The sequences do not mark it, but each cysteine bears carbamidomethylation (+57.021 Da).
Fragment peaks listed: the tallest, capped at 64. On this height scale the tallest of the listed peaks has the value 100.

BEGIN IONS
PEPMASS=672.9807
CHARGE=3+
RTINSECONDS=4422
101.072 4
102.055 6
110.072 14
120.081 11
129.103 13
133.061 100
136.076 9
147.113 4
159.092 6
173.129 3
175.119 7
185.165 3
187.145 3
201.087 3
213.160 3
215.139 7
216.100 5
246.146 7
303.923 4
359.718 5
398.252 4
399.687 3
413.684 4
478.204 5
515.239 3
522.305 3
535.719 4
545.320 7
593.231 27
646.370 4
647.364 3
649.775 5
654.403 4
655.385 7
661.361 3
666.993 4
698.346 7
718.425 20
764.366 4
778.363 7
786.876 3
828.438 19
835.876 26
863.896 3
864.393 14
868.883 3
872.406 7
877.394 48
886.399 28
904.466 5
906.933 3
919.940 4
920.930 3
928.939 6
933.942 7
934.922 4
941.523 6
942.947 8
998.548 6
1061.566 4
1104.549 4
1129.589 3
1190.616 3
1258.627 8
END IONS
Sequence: RQIFEPGLGMEHCDTLN
Match probability: 0.99
PTMs: only the fixed ones
Calculated monoisotopic mass: 2015.9193 Da
Intensity explained: 58%
Cleavages seen: 12 of 16
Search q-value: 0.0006
Protein's organism: Mus musculus
Precursor neutral mass: 2015.920 Da
Order not shown by the fragments: R1-I3, E5-G7
Labelled peaks:
  101.072 imm. Q
  102.055 imm. E
  110.072 imm. H
  120.081 imm. F
  133.061 y1
  187.145 int TL-CO
  215.139 int TL
  246.146 y2
  398.252 b3
  545.320 b4
  698.346 b12++
  778.363 b13++
  828.438 b7
  835.876 b14++
  877.394 b15-H2O++
  886.399 b15++
  933.942 b16-H2O++
  941.523 b8
  942.947 b16++
  998.548 b9
  1129.589 b10
  1258.627 b11

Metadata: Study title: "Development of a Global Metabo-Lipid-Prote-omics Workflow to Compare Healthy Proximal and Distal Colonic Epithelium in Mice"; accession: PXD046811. Sampled organism(s): Mus musculus. Conditions of this sample: genotype: wild type; health: healthy. Digest: trypsin. These are HCD spectra acquired on Q Exactive HF-X.